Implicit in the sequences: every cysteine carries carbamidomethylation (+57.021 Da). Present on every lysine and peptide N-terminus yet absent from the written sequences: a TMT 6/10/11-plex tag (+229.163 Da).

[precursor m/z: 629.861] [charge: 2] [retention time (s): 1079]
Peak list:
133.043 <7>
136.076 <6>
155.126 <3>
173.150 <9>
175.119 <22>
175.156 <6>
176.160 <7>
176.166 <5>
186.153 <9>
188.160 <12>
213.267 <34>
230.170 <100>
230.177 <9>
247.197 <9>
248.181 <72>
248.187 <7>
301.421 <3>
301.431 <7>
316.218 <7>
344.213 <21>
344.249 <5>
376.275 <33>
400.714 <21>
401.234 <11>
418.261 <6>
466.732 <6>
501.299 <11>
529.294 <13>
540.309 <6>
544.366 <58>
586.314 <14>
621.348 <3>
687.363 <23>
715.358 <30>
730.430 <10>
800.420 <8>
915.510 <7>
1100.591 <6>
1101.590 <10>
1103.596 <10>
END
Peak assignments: {"tag ion": 230.17, "a1+": 316.22, "b1+": 344.21, "y1+": 376.28, "b2+": 401.23, "a3+": 501.30, "b3+": 529.29, "y3+": 544.37, "b4+": 586.31, "p-NH3++": 621.35, "a5+": 687.36, "b5+": 715.36, "y5+": 730.43, "y7+": 915.51}
Rank 1: NGQGEPAK (0.99)
Modified residues: only the fixed ones; Formula: C48[13C]8H93N13[15N]2O17; Calculated mass: 1257.7083 Da; Bond coverage: 6 of 7; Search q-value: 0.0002; Species: Mus musculus; Order not shown by the fragments: P6-A7

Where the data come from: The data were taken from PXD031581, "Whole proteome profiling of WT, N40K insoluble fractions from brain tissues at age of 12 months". Sample source (organism): Mus musculus. Insoluble proteome of hippocampus from 12-month-old wild-type and N40K transgenic mice (splicing-related Alzheimer's disease model) was profiled to find protein changes in insoluble fractions. Samples were TMT-multiplexed and fractionated by basic pH reverse-phase chromatography before LC-MS/MS. The sample: run type: fraction series; material: hippocampus; time: 12 months of age; extract: RIPA-insoluble fraction (8 M urea, 2% SDS); tmt mix: wild type and N40K transgenic; fraction: 30. For digestion, trypsin was used. MS2 spectra: HCD, acquired on Q Exactive HF.